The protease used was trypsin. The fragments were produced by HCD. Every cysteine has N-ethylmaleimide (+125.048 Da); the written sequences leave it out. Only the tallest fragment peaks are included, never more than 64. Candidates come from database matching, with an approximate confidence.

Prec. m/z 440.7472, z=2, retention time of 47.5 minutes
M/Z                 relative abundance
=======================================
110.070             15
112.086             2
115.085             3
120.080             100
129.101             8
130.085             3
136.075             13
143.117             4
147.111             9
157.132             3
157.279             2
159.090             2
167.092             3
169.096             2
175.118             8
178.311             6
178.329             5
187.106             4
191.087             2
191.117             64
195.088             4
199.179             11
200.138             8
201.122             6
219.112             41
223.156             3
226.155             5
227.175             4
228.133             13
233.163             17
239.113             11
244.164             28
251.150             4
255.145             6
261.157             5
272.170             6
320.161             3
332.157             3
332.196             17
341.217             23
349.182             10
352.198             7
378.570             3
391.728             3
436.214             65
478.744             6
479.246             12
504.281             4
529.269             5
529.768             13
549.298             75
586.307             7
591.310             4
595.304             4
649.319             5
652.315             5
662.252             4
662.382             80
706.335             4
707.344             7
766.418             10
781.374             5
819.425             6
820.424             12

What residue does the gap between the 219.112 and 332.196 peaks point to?
The gap amounts to 113.084; the matching residue is leucine or isoleucine (L/I) at residue mass 113.084.

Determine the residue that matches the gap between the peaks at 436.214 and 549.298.
Observed difference: 113.084. Matching residue: leucine or isoleucine (L/I). Residue mass: 113.084.

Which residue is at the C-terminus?
The residue is arginine (R).

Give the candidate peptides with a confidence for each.
AFLLSSSR, 0.98

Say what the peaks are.
* 112.09 = immonium R-NH3
* 120.08 = immonium F
* 175.12 = y1
* 191.12 = a2
* 199.18 = internal LL-CO
* 201.12 = internal LS
* 219.11 = b2
* 227.18 = internal LL
* 233.16 = internal FL-CO
* 261.16 = internal FL
* 332.16 = y3-NH3
* 332.20 = b3
* 349.18 = y3
* 436.21 = y4
* 549.30 = y5
* 662.38 = y6

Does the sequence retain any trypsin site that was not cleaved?
No missed sites.

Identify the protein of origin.
Conserved oligomeric Golgi complex subunit 1 (RHTO0S_07e08614g, A0A061B652, Rhodotorula toruloides), residues 729 to 736; it is shared, with other genes numbering 2.

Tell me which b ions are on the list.
b2 and b3.